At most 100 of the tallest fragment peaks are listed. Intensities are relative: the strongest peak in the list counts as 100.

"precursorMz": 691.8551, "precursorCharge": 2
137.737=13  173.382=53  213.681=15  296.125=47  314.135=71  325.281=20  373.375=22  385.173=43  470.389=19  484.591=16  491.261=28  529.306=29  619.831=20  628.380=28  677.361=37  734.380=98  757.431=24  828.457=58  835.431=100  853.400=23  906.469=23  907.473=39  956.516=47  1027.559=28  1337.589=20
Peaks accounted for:
529.306 → y5
619.831 → y12 2+
628.380 → y6
757.431 → y7
828.457 → y8
956.516 → y9
1027.559 → y10
Ranking:
* SGPNAQAEVGPVTR [0.99]
PTMs: none
Chemical formula: C57H95N19O21
Calculated mass: 1381.6950 Da
Precursor mass error: +0.5 ppm
Explained intensity: 25%
Cleavages seen: 7 of 13
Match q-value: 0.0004
From protein: Leucine-binding protein domain-containing protein (FEAC_21700, A0A0D8FSZ8)
Position in protein: 196-209
Species: Ferrimicrobium acidiphilum
Neutral mass: 1381.696 Da
Cleavage: one end was not made by the enzyme

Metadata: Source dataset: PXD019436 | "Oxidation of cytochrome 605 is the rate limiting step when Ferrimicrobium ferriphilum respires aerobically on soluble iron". The material is from Ferrimicrobium acidiphilum DSM 19497. Recorded for this sample: strain: DSM 19497; material: cells. Cleavage enzyme: trypsin. Acquired on Orbitrap Fusion with HCD.